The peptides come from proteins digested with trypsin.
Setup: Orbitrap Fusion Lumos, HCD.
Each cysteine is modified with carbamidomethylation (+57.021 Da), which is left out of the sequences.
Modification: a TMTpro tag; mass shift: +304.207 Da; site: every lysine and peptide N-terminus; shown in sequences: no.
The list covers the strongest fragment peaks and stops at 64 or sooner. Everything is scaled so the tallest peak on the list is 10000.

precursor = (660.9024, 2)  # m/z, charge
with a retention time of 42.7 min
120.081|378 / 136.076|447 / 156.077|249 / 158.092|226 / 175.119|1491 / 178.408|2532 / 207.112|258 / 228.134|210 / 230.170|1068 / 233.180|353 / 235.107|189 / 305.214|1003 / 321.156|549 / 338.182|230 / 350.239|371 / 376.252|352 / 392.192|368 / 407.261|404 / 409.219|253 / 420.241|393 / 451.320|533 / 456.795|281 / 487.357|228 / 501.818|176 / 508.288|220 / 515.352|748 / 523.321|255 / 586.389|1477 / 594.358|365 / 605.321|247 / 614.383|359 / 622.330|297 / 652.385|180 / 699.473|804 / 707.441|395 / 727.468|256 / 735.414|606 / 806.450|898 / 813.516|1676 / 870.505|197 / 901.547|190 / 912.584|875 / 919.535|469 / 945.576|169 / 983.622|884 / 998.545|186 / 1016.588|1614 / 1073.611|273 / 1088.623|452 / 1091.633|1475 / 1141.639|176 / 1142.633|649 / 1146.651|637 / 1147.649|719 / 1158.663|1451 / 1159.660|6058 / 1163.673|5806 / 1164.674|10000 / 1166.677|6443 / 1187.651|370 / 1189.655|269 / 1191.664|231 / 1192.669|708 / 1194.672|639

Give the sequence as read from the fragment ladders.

Precursor: m/z 660.9024; charge: 2+; neutral mass: 1319.790 Da.

From the C-terminus, the y series, with water plus one proton (19.018) as its origin:
y1 175.119: +156.101 = R
y2 338.182: +163.063 = Y
y3 409.219: +71.037 = A
y4 508.288: +99.069 = V
y5 622.330: +114.042 = N
y6 735.414: +113.084 = L/I
y7 806.450: +71.036 = A
y8 919.535: +113.085 = L/I
MH+ exceeds the last y ion by 401.26, corresponding to P with the terminal +304.21

Take a proton (1.007) as the start and read the b series from the N-terminus:
b2 515.352: +514.345 = perhaps L/I + P, after taking off the terminal +304.21 (order unknown)
b3 586.389: +71.037 = A
b4 699.473: +113.084 = L/I
b5 813.516: +114.043 = N
b6 912.584: +99.068 = V
b7 983.622: +71.038 = A
(MH+ - H2O) less the final b ion: 319.16 = perhaps R + Y (order unknown)

The matched sequence, PLALNVAYR, has a theoretical mass of 1319.789 Da. These steps cannot tell L from I.

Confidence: secure, 99%
Fragment annotation: 136.08: imm. Y; 158.09: y(1)-NH3; 175.12: y(1); 305.21: cleaved tag; 321.16: y(2)-NH3; 338.18: y(2); 392.19: y(3)-NH3; 409.22: y(3); 487.36: a(2); 508.29: y(4); 515.35: b(2); 586.39: b(3); 622.33: y(5); 652.39: precursor-NH3++; 699.47: b(4); 735.41: y(6); 806.45: y(7); 813.52: b(5); 912.58: b(6); 919.54: y(8); 983.62: b(7)